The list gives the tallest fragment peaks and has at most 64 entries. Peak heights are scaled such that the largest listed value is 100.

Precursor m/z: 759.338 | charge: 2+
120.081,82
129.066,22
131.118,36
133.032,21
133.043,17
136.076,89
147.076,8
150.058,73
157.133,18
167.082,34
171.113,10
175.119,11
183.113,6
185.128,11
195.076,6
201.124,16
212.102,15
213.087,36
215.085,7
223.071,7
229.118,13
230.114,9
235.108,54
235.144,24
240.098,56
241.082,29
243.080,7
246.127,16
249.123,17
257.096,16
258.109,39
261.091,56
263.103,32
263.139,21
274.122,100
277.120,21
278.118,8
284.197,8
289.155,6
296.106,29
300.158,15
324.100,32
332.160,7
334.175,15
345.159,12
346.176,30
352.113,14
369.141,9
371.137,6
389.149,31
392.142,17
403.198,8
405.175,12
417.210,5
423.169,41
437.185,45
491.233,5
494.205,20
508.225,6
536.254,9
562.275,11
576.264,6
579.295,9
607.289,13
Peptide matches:
1. LC[Carbamidomethyl]YVALDFEQEM 70%
Matched peaks:
y1: 150.058
b2: 274.122
b3: 437.185
b4: 536.254
b5: 607.289
y2-H2O: 261.091
y3-H2O: 389.149
a2: 246.127
a5: 579.295
int(VAL): 284.197
int(ALD): 300.158
int(YVA): 334.175
int(FEQ): 405.175
int(C[Carbamidomethyl]YV): 423.169
int(C[Carbamidomethyl]YVA): 494.205
F immonium: 120.081
C(cam) immonium: 133.043
Y immonium: 136.076

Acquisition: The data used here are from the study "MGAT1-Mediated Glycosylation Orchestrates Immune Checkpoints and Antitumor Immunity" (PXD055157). Source species: Homo sapiens. The sample: strain: MDA-MB-468; material: cell lysate; extract: anti-Flag immunopurification, on-bead digest. The protease here was trypsin. Instrument: Q Exactive Plus (fragmentation by HCD).